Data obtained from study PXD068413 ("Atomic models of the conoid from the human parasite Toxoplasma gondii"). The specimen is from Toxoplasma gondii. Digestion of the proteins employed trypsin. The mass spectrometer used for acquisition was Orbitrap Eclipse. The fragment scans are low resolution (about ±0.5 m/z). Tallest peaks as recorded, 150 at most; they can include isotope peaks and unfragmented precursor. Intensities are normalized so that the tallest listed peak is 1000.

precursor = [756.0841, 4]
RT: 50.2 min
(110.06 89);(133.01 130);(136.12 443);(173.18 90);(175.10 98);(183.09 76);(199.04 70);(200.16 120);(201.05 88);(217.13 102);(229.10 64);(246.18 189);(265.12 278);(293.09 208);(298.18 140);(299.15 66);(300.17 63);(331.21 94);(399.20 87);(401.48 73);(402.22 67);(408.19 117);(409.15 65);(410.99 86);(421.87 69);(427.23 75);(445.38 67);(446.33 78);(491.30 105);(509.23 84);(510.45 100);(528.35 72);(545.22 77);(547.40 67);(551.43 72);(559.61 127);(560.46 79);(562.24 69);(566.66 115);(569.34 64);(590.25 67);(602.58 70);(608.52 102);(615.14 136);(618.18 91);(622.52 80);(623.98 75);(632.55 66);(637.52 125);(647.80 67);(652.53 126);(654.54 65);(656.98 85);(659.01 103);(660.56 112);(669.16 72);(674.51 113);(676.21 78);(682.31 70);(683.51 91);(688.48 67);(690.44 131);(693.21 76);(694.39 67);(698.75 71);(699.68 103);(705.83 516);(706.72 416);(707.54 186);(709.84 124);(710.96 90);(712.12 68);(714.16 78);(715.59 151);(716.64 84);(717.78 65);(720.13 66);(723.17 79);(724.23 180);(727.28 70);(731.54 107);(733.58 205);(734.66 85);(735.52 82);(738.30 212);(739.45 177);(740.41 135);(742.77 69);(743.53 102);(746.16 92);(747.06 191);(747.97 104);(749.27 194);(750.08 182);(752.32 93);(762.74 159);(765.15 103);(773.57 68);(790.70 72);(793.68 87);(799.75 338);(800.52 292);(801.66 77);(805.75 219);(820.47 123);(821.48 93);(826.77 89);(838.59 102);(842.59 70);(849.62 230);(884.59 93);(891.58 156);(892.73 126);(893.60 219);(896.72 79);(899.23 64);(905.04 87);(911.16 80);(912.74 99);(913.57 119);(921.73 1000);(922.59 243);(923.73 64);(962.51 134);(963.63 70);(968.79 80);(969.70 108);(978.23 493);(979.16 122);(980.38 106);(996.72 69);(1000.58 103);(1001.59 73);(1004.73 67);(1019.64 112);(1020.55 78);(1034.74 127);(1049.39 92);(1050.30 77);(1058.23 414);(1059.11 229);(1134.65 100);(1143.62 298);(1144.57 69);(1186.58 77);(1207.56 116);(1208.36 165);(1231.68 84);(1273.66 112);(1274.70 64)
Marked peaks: 110.06 Imm-H, 136.12 Imm-Y, 175.10 y1, 229.10 y2-NH3, 246.18 y2, 265.12 a2, 293.09 b2, 408.19 b3, 509.23 b4, 705.83 y20+++ or y13++, 749.27 y14++, 799.75 y15++, 849.62 y16++, 913.57 y8, 921.73 y18++, 978.23 y19++, 1000.58 y9, 1001.59 y9 13C, 1058.23 y20++, 1186.58 y11, 1207.56 y23++, 1273.66 y12, 1274.70 y12 13C
Ranked matches:
  YEDTVEGLC[+57.0215]LGSVTSHSGESAHENSEAR (99%)
Modified residues: carbamidomethylation on C9 | Elemental formula: C122H189N37O51S | Calculated mass: 3020.3054 Da | Error: +0.6 ppm | Share of listed intensity explained: 29% | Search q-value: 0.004 | Measured neutral mass: 3020.307 Da